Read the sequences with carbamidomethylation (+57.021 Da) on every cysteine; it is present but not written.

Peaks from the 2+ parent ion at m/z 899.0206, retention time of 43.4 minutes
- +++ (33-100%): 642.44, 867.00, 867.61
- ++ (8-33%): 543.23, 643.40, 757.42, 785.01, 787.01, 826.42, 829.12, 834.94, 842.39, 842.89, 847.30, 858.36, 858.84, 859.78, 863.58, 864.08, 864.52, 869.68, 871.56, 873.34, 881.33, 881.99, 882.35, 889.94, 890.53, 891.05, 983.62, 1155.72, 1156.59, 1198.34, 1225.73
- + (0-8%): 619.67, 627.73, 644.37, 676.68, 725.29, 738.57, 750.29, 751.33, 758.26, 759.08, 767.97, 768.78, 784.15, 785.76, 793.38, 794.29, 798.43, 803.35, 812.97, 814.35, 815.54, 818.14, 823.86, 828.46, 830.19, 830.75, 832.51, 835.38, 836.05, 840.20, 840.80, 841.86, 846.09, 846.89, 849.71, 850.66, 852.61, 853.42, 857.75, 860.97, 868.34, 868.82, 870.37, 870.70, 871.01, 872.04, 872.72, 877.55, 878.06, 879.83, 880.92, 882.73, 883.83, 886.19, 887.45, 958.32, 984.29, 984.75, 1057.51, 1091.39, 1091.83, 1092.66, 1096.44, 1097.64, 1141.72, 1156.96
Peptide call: KPAM(ox)KEIIIDVPLASR
Confidence: 0.98
Elemental formula: C80H141N21O23S; Monoisotopic mass: 1796.0230 Da; Precursor mass error: +2.0 ppm; Explained intensity: 17%; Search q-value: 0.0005; Precursor neutral mass: 1796.027 Da; Residues the ladder does not order: P2-K5, E6-I7, P12-R16
Annotation: 543.23 y5 | 642.44 y6 | 757.42 y7 | 983.62 y9 | 1225.73 y11 | 834.94 y15(2+) | 1155.72 b10 | 889.94 p-H2O(2+) | 643.40 y6 iso1

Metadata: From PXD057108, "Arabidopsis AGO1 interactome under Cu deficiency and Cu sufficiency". The sample derives from Arabidopsis thaliana. Sample conditions: strain: Col-0; material: seedlings; time: 12 days growth; extract: Strep-Tactin affinity purification of TST-AGO1 complexes. The protein sample was treated with trypsin for digestion. Fragmentation by CID; spectra measured on Orbitrap Fusion. Expect fragment mass errors of up to 0.5 m/z.